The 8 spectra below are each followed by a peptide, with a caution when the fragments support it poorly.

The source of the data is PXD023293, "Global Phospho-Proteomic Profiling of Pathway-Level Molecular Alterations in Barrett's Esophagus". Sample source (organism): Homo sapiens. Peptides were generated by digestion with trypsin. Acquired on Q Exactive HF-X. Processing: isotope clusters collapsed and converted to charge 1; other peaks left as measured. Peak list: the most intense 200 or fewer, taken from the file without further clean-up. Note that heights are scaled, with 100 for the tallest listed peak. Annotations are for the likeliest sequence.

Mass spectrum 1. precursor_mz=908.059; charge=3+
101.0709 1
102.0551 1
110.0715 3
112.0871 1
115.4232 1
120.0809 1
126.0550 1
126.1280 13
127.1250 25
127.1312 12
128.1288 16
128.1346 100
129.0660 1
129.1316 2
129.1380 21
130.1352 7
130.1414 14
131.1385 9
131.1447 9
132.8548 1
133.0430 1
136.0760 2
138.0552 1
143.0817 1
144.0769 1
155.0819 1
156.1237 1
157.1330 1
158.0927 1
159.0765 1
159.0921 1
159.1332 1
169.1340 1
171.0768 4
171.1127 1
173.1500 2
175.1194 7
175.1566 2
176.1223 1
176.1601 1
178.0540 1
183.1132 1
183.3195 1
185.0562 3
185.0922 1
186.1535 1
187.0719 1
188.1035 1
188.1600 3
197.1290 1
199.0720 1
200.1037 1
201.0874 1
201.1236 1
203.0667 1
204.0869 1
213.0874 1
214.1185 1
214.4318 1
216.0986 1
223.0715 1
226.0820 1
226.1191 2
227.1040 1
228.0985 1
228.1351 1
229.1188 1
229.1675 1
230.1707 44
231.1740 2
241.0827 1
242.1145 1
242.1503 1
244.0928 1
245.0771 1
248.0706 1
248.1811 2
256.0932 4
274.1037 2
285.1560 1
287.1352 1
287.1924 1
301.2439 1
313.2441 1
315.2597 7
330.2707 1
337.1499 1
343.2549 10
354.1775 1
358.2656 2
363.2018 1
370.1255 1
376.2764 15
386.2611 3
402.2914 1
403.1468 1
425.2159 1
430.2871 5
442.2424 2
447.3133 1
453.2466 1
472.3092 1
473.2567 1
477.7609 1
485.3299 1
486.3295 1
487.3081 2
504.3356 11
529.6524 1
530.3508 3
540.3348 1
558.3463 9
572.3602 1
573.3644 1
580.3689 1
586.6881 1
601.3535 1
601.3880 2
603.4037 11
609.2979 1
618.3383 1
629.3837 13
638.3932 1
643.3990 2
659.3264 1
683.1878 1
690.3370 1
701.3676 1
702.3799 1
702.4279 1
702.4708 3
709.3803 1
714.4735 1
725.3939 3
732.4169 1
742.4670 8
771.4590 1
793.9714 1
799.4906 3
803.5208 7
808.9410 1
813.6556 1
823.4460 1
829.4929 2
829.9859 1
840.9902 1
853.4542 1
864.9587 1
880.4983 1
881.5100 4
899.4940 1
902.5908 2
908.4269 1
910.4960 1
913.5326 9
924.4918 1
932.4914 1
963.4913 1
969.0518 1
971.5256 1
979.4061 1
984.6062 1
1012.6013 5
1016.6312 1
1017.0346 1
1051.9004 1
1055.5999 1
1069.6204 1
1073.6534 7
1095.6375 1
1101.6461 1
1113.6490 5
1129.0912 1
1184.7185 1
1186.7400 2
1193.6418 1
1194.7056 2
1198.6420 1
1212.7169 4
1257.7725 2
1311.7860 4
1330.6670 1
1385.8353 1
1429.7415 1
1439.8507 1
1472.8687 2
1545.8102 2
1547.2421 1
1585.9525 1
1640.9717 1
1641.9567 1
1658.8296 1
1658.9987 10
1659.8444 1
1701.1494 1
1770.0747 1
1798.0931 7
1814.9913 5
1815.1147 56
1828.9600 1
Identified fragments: no assignments
Proposed peptides: no confident match

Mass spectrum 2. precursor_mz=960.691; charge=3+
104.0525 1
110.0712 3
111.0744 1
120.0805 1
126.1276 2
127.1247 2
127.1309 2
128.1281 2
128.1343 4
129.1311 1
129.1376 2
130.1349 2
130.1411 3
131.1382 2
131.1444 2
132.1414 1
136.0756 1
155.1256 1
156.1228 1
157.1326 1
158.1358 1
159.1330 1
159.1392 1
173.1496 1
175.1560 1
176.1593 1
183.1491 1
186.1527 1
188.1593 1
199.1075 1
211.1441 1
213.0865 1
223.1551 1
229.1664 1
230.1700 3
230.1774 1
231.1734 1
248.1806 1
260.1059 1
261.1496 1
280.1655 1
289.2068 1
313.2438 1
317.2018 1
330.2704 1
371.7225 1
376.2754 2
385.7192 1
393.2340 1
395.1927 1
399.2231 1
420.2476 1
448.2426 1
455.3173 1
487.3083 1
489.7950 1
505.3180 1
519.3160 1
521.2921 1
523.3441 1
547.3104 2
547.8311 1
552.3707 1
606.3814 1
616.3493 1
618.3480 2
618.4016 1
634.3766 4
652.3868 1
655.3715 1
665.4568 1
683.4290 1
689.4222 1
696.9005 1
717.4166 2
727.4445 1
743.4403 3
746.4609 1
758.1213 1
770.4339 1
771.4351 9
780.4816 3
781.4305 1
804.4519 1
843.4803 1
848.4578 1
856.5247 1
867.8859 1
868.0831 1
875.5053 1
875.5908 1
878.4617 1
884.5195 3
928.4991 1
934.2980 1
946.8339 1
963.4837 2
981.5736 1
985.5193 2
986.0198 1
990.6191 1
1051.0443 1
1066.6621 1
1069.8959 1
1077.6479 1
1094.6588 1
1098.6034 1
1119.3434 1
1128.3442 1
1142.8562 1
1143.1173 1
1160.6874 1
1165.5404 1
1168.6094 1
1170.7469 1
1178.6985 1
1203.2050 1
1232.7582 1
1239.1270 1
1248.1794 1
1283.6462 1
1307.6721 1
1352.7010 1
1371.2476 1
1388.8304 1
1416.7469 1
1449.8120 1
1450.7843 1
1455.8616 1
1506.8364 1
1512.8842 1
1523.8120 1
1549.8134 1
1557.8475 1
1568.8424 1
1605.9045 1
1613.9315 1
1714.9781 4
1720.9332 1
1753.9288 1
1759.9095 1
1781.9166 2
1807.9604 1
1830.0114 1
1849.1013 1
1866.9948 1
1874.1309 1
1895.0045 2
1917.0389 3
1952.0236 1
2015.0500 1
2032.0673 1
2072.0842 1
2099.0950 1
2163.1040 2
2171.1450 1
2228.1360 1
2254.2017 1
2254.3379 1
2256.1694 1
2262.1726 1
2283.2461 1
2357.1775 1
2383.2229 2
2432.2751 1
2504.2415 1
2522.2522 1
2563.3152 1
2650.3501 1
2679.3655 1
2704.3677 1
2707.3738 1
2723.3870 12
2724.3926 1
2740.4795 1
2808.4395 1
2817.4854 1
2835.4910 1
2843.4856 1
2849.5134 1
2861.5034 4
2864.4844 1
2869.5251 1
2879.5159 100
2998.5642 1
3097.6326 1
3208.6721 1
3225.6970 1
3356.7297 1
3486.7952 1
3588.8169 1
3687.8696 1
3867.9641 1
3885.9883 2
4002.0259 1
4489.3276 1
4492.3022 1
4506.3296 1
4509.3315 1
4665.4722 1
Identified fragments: no assignments
Proposed peptides: unidentified

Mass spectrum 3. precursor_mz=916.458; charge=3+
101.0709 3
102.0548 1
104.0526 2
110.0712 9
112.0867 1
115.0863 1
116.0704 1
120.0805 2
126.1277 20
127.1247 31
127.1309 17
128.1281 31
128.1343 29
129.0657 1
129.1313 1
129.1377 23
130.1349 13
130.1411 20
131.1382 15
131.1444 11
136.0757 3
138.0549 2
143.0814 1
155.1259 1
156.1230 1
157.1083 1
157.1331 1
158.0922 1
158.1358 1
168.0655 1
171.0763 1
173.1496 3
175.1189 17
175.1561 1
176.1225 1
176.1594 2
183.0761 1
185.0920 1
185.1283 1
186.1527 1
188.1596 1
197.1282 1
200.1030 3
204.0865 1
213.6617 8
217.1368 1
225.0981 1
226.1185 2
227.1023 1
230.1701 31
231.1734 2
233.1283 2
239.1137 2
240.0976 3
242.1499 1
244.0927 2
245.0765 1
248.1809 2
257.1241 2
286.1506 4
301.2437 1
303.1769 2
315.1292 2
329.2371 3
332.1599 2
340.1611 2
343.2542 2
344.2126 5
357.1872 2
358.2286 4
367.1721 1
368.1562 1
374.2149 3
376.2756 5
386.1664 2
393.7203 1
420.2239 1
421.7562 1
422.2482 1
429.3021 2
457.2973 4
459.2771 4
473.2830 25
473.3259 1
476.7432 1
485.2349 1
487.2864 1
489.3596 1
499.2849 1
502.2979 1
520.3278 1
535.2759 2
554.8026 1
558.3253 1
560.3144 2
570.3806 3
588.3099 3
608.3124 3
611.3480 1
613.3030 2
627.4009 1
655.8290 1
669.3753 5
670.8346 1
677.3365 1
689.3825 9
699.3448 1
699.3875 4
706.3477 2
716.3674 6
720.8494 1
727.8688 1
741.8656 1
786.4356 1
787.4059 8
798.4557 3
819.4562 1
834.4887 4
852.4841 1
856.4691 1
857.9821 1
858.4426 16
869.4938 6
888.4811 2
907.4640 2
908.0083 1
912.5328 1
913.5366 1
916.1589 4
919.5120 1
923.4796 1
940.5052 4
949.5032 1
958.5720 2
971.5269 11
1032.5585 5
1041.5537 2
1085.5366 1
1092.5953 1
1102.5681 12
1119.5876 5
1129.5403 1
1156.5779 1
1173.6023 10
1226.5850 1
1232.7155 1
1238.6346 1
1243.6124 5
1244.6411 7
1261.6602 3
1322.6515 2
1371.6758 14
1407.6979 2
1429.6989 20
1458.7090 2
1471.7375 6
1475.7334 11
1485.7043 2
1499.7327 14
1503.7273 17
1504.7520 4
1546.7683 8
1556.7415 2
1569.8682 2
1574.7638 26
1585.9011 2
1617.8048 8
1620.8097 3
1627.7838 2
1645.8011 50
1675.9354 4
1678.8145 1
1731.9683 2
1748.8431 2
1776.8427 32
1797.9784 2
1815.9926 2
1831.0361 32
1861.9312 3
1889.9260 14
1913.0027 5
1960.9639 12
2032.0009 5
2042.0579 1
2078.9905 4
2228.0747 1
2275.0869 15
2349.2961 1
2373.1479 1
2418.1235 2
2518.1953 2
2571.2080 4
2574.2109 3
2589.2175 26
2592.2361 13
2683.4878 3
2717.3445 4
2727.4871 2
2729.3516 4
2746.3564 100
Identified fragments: no assignments
Proposed peptides: not identified

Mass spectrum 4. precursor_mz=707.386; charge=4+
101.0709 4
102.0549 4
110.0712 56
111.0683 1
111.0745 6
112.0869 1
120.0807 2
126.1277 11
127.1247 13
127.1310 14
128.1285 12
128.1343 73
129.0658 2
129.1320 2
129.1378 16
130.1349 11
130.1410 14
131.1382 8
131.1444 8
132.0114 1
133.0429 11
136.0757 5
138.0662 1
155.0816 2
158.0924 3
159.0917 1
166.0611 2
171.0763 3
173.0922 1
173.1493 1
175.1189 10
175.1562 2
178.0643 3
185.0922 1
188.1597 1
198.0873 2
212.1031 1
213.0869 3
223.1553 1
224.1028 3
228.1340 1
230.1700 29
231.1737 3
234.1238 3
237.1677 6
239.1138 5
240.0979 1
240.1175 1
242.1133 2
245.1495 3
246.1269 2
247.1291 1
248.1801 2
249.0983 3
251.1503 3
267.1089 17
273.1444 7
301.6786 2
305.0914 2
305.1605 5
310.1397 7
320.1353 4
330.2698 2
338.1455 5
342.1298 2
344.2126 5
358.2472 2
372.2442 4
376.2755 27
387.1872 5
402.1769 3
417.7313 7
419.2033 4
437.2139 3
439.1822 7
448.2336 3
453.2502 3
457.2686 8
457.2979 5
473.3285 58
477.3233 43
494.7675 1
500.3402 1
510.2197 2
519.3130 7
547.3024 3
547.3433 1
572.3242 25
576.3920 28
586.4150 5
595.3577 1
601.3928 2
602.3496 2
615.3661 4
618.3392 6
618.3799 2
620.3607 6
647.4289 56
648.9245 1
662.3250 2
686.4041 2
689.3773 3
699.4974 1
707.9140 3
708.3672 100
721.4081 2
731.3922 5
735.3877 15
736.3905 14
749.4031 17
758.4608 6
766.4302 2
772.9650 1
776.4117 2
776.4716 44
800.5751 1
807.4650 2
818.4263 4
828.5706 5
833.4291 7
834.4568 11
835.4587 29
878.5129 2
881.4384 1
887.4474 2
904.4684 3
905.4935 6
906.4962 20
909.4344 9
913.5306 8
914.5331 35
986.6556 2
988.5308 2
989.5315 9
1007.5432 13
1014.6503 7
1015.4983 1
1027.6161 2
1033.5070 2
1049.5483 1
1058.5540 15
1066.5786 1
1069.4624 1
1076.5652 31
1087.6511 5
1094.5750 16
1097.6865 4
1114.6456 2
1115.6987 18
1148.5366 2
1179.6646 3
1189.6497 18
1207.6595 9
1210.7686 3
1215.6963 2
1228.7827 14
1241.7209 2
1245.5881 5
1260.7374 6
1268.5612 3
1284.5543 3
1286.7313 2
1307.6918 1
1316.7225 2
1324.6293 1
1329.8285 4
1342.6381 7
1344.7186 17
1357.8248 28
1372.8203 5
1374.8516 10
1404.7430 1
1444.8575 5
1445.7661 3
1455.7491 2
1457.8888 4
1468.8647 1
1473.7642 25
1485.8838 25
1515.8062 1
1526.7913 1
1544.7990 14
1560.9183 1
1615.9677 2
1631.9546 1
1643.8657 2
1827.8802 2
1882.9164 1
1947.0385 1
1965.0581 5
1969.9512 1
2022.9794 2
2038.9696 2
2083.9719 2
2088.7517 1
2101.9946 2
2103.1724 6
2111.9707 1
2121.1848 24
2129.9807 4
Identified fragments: no assignments
Proposed peptides: none found

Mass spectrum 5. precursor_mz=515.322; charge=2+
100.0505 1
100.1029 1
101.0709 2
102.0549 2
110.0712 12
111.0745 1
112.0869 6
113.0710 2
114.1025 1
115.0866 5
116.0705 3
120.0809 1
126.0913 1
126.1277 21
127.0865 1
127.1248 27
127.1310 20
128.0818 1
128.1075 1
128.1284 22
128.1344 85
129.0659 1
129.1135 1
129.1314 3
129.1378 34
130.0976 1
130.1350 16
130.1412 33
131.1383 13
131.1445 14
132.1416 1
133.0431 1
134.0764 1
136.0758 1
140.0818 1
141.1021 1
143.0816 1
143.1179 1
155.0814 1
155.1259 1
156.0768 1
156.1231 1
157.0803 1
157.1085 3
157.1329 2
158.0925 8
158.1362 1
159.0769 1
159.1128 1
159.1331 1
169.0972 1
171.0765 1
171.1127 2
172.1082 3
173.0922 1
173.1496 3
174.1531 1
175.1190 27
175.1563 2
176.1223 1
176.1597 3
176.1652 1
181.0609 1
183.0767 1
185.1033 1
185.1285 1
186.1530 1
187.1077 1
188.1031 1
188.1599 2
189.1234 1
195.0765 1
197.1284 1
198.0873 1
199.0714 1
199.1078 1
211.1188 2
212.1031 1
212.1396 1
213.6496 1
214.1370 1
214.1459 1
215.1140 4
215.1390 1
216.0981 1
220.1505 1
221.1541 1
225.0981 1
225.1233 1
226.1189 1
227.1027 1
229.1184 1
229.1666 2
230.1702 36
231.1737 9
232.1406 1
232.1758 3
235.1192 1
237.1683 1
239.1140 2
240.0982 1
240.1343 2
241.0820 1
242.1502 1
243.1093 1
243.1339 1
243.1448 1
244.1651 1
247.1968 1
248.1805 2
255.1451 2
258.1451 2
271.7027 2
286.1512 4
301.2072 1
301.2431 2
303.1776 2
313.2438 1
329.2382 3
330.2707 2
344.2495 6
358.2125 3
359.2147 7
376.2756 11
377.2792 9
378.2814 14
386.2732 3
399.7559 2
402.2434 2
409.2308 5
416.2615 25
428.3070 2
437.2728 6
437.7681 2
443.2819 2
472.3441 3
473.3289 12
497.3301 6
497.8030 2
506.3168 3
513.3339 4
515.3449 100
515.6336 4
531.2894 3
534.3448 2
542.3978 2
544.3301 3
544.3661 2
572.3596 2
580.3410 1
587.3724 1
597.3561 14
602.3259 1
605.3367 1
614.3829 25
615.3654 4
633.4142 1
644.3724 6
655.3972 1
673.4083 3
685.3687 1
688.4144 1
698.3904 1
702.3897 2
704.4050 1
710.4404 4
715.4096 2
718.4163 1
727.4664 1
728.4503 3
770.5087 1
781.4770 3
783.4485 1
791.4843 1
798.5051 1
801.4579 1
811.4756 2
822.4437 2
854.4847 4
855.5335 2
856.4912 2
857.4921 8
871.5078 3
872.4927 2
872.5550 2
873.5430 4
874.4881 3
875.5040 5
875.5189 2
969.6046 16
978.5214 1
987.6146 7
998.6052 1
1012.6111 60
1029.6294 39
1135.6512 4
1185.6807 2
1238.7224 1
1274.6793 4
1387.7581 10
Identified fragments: 175.1190 = y1, 232.1406 = y2, 303.1776 = y3, 416.2615 = y4, 531.2894 = y5, 644.3724 = y6, 386.2732 = b1, 614.3829 = b3, 727.4664 = b4, 798.5051 = b5, 399.7559 = b5++, 855.5335 = b6, 157.1085 = y1-H2O, 158.0925 = y1-NH3, 215.1140 = y2-NH3, 286.1512 = y3-NH3, 597.3561 = b3-NH3, 710.4404 = b4-NH3, 781.4770 = b5-NH3, 770.5087 = a5, 506.3168 = precursor-H2O++, 242.1502 = internal IAG, 112.0869 = immonium R-NH3, 129.1135 = immonium R, 230.1702 = intact tag, 126.1277 = reporter ion, 127.1248 = reporter ion, 127.1310 = reporter ion, 128.1284 = reporter ion, 128.1344 = reporter ion, 129.1314 = reporter ion, 129.1378 = reporter ion, 130.1350 = reporter ion, 130.1412 = reporter ion, 131.1383 = reporter ion, 131.1445 = reporter ion, 132.1416 = reporter ion 13C, 176.1223 = y1 13C, 231.1737 = intact tag 13C, 232.1758 = intact tag 13C2
Proposed peptides: {"[TMT6plex]-RLDIAGR": "40%", "[TMT6plex]-RLDLAGR": "25%", "[TMT6plex]-RIDIAGR": "25%"}

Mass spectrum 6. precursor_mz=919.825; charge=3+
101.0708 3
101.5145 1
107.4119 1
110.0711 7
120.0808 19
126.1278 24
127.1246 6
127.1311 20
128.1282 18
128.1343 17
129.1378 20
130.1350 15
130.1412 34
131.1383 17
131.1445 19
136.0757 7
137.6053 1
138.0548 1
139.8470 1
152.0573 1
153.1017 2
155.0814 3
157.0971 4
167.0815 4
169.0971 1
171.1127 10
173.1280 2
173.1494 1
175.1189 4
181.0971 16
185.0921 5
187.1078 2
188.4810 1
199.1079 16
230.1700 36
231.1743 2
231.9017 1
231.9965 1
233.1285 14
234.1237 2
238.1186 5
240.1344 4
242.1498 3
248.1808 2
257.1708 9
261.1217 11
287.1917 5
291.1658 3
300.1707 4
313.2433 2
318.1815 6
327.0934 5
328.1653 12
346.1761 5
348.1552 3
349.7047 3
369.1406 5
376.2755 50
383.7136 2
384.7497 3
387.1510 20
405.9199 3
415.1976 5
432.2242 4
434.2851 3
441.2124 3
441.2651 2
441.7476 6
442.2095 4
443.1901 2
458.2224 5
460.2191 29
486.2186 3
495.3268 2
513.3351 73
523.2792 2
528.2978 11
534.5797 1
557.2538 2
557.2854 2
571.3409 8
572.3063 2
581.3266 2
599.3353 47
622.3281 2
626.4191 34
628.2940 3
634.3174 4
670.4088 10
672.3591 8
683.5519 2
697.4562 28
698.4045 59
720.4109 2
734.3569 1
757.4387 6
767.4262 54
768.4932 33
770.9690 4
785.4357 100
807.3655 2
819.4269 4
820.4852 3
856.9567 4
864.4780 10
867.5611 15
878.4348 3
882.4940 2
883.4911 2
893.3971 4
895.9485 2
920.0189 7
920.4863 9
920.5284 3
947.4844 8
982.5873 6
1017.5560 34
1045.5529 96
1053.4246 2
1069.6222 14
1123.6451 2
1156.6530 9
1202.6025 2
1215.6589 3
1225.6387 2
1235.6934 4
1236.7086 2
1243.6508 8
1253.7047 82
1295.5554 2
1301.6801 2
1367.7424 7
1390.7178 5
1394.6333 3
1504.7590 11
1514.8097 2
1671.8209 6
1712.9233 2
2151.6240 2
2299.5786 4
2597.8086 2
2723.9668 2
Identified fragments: no assignments
Proposed peptides: unknown

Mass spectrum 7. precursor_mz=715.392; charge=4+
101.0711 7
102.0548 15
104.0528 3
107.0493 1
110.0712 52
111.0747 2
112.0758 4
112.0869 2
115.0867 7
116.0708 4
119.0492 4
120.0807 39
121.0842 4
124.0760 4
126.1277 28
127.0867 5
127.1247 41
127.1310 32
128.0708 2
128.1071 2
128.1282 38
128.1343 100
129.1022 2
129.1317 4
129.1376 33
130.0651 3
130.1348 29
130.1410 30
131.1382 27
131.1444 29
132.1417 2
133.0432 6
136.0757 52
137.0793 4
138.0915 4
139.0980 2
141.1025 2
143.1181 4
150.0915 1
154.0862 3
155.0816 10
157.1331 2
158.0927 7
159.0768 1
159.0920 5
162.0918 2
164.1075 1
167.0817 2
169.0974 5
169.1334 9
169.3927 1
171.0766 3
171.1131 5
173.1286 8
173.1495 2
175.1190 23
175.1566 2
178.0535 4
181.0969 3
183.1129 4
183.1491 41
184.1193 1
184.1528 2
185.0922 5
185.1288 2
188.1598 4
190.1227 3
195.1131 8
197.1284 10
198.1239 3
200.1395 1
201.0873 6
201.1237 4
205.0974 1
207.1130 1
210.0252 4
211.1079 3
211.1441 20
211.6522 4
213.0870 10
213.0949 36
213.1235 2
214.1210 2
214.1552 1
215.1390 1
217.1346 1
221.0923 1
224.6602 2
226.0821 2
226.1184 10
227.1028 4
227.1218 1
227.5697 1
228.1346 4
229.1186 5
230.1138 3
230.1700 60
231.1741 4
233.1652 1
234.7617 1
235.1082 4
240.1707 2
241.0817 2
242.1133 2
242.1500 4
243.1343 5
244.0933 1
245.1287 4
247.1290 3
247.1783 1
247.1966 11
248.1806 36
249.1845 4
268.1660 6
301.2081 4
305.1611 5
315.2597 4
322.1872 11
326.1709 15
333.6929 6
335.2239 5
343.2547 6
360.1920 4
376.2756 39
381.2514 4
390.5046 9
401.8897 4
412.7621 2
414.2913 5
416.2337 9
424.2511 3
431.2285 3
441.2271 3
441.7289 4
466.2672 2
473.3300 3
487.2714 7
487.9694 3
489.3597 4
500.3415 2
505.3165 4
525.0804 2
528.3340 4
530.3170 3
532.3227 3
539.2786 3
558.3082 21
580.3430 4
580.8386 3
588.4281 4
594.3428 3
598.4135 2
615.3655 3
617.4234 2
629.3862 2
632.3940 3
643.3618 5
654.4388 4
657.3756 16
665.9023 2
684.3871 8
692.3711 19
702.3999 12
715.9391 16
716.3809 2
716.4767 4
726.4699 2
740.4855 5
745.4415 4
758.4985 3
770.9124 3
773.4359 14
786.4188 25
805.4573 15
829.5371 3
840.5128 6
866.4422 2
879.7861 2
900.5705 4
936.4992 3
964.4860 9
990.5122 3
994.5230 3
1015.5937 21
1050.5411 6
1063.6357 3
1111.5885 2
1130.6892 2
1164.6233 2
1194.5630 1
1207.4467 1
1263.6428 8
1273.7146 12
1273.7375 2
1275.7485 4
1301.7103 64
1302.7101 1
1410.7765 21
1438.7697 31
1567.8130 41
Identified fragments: no assignments
Proposed peptides: not identified

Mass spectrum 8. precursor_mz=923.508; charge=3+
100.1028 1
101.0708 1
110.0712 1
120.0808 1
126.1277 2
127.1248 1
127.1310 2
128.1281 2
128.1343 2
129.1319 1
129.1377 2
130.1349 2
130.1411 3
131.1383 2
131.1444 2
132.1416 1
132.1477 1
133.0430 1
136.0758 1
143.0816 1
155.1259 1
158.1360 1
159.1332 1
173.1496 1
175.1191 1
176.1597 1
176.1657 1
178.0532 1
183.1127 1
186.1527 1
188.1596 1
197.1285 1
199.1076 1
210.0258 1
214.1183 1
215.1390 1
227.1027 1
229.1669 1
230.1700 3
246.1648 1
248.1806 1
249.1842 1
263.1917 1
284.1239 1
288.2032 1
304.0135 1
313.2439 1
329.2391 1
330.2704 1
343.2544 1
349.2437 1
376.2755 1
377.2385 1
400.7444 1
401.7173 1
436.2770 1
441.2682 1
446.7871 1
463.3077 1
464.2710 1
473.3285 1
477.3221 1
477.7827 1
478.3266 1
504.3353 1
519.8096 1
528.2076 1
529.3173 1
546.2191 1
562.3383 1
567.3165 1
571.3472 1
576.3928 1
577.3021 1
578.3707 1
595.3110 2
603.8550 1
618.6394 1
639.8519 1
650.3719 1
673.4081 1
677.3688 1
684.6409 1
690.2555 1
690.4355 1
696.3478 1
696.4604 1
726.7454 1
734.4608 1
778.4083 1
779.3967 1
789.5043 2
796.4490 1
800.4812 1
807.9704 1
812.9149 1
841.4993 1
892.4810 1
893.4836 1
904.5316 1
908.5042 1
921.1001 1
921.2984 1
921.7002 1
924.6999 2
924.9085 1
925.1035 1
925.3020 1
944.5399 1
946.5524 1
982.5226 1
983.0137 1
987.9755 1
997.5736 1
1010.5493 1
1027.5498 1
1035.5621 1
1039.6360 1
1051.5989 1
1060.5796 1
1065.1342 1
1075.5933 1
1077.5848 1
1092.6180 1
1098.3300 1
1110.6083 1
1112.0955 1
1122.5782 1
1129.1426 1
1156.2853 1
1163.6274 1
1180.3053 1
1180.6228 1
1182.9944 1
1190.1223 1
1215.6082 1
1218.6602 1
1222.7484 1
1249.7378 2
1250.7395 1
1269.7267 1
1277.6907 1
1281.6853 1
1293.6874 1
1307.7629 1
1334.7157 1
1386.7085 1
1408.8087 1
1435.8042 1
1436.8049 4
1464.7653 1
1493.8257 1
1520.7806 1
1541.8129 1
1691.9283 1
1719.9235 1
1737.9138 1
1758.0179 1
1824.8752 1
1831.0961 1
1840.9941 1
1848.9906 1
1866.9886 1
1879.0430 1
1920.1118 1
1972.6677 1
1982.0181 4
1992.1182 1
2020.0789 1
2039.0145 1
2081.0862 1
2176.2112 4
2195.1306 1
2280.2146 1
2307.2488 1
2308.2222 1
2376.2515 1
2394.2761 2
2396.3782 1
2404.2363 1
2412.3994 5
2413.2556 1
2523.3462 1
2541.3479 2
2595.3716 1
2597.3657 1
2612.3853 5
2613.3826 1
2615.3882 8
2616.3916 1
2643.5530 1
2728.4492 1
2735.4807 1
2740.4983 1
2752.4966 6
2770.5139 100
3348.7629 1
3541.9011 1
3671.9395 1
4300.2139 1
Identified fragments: no assignments
Proposed peptides: none found